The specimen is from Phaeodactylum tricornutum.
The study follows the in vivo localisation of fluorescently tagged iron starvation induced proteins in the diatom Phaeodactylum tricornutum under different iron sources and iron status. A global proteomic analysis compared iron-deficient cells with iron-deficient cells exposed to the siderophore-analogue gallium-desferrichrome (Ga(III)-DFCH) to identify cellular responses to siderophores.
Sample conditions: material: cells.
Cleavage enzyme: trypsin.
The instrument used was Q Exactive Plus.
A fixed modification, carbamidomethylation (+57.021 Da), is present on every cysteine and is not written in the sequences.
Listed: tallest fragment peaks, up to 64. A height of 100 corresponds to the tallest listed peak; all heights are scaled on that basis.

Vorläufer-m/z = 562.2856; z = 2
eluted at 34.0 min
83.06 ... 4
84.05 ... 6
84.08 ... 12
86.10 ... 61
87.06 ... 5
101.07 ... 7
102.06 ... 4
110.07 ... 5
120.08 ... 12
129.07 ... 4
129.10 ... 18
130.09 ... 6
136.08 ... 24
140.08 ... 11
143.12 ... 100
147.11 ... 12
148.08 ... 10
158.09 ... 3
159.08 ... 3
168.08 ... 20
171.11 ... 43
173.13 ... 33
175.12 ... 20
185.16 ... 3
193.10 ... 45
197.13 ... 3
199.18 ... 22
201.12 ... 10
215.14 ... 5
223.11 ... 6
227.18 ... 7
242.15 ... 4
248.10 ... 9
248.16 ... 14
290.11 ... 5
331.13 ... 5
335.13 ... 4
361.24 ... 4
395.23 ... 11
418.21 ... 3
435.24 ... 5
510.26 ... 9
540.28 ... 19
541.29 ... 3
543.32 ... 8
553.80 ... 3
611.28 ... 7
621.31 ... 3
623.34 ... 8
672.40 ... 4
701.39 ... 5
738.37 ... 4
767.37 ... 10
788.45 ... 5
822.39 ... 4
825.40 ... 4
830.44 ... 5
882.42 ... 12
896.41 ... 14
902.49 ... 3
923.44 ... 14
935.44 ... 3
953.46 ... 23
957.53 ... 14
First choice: AVAGSDIDFTK
Certainty: 99%
PTMs: none | Formula: C49H78N12O18 | Precursor error: +0.8 ppm | Explained intensity: 48% | Taxon: Phaeodactylum tricornutum
Peak annotations: {"imm. K-NH3": 84.08, "imm. L/I": 86.10, "int. AG-CO": 101.07, "imm. F": 120.08, "int. AG": 129.07, "y1-H2O": 129.10, "y1-NH3": 130.09, "a2": 143.12, "y1": 147.11, "b2": 171.11, "b3": 242.15, "y2": 248.16, "int. AGSD": 331.13, "y3": 395.23, "y4": 510.26, "y5": 623.34, "y6": 738.37, "y7": 825.40, "y8": 882.42, "y9-H2O": 935.44, "y9": 953.46}